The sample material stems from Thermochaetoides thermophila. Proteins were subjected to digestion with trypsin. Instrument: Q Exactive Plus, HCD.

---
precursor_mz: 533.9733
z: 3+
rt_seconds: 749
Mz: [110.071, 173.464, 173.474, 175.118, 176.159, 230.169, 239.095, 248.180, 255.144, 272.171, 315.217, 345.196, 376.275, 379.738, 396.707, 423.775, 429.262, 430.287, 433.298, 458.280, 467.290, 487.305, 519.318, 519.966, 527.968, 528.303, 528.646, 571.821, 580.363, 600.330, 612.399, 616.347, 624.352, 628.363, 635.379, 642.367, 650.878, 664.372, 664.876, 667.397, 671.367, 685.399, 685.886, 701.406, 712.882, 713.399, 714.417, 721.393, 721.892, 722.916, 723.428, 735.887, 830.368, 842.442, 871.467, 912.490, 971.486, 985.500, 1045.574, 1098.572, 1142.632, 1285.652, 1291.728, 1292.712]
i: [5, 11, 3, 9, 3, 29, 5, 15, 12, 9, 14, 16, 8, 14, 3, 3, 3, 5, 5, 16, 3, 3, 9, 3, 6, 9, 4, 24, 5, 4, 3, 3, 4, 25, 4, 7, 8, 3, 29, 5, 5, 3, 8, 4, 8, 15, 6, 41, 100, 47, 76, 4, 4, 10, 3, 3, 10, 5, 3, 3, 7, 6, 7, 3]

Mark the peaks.
cleaved tag (230.169), b8^2 (664.876), y9^2 (628.363), y8^2 (571.821), b2 (458.280), b1 (345.196), b5 (713.399), y3^2 (315.217), y4^2 (379.738), y2-17 (255.144), b6 (842.442), b7 (971.486), y2 (272.171), precursor-17^3 (528.303), y1 (175.118), b4 (642.367), y8 (1142.632), precursor-18^3 (527.968), a2 (430.287), b4-18 (624.352), y3-17 (612.399), int(EEK(+229.16)) (616.347), y7 (1045.574), int(PSAEEK(+229.16)) (871.467)

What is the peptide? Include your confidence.
(+229.16)-DLPSAEEK(+229.16)PR 99%